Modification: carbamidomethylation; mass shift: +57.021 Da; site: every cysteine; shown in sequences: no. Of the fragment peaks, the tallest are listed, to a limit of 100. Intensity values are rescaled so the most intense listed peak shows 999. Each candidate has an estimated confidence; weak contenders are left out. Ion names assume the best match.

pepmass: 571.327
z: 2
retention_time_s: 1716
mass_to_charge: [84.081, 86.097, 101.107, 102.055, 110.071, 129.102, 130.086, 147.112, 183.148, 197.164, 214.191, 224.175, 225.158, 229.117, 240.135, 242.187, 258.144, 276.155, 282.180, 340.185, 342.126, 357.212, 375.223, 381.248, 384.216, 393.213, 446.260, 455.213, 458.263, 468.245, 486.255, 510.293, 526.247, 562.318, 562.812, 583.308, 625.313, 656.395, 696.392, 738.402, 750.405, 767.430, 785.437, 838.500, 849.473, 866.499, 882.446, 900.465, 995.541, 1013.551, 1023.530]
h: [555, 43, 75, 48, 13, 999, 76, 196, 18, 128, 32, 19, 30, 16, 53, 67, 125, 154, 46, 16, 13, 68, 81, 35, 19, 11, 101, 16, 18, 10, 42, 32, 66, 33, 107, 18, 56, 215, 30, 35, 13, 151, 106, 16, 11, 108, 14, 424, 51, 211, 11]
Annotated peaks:
  147.112 y(1)
  276.155 y(2)
  375.223 y(3)
  446.260 y(4)
  656.395 y(6)
  785.437 y(7)
  900.465 y(8)
  1013.551 y(9)
  242.187 b(2)
  357.212 b(3)
  486.255 b(4)
  583.308 b(5)
  696.392 b(6)
  767.430 b(7)
  384.216 b(7)(2+)
  866.499 b(8)
  995.541 b(9)
  129.102 y(1)-H2O
  130.086 y(1)-NH3
  258.144 y(2)-H2O
  882.446 y(8)-H2O
  224.175 b(2)-H2O
  225.158 b(2)-NH3
  340.185 b(3)-NH3
  468.245 b(4)-H2O
  750.405 b(7)-NH3
  849.473 b(8)-NH3
  101.107 a(1)
  214.191 a(2)
  458.263 a(4)
  838.500 a(8)
  562.318 precursor-H2O(2+)
  562.812 precursor-NH3(2+)
  229.117 internal ID
  282.180 internal PIA
  342.126 internal DEP
  381.248 internal PIAV
  455.213 internal IDEP
  510.293 internal PIAVE
  84.081 imm(K-NH3)
  86.097 imm(L/I)
  102.055 imm(E)
Interpretation: KIDEPIAVEK
Est. probability: 0.99
Chemical formula: C51H88N12O17; Bonds covered: 9 of 9; Order taken from the database: none

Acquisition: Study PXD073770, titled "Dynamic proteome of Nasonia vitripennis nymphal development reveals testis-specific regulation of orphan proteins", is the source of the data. Sampled organism(s): Nasonia vitripennis. The digest was prepared with trypsin. Instrument: Q Exactive HF.